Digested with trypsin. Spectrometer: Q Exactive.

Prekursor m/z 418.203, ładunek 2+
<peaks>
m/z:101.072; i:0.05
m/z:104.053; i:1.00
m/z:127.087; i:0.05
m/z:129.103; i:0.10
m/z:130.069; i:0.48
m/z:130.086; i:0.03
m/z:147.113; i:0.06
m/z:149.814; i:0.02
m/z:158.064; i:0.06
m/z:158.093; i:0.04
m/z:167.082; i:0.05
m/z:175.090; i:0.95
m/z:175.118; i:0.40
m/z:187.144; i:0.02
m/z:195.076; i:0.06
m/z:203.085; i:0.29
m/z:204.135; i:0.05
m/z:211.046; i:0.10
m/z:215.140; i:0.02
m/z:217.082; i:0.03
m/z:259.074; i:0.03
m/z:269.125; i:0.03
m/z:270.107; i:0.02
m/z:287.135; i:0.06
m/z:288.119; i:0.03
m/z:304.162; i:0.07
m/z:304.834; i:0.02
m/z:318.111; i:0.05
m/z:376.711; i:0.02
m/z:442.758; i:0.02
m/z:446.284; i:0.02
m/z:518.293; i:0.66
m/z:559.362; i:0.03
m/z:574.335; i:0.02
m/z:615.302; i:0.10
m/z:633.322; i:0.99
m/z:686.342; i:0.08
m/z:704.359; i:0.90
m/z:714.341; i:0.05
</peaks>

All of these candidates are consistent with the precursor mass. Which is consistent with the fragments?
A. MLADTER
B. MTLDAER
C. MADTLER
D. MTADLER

The answer is MADTLER, option C. Matching b and y ions: 3 for A, 3 for B, 7 for C and 3 for D.

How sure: 0.99
Fragment ions: imm. M at 104.053 | y1-17 at 158.093 | a2 at 175.090 | y1 at 175.118 | int TL-28 at 187.144 | b2 at 203.085 | int TL at 215.140 | int DT at 217.082 | int ADT-18 at 270.107 | y2-17 at 287.135 | int ADT at 288.119 | y2 at 304.162 | b3 at 318.111 | y4 at 518.293 | y5 at 633.322 | y6-18 at 686.342 | y6 at 704.359